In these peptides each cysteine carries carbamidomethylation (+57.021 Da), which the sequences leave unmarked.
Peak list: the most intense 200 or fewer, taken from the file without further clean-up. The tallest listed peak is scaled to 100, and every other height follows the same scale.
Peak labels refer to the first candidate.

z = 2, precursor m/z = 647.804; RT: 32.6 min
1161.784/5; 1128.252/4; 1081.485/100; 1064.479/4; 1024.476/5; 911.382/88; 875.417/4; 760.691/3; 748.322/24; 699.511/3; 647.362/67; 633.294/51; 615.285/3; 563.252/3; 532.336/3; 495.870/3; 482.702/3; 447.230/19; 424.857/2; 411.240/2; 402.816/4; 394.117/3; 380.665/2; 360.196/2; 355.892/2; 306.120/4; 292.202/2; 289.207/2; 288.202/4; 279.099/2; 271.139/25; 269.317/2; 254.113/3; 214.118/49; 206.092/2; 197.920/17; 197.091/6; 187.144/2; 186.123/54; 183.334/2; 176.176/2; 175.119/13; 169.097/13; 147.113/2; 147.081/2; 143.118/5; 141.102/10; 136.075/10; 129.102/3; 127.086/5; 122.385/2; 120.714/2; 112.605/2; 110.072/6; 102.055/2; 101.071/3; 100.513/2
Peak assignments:
175.119 → y1
360.196 → y3
447.230 → y4
633.294 → y6
748.322 → y7
911.382 → y8
1024.476 → y9
1081.485 → y10
214.118 → b2
271.139 → b3
615.285 → y6-H2O
197.091 → b2-NH3
254.113 → b3-NH3
186.123 → a2
279.099 → internal-YD
101.071 → Q immonium
102.055 → E immonium
136.075 → Y immonium
Proposed peptides:
1. NVGIYDGESGQR [0.99]
Matched intensity: 69%; Bonds covered: 8 of 11; Protein's organism: Schistosoma mansoni; Residues the ladder does not order: N1-V2, G7-E8, G10-Q11

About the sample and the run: organism=Schistosoma mansoni. The protease here was trypsin. Tandem mass spectra were obtained on Q Exactive HF.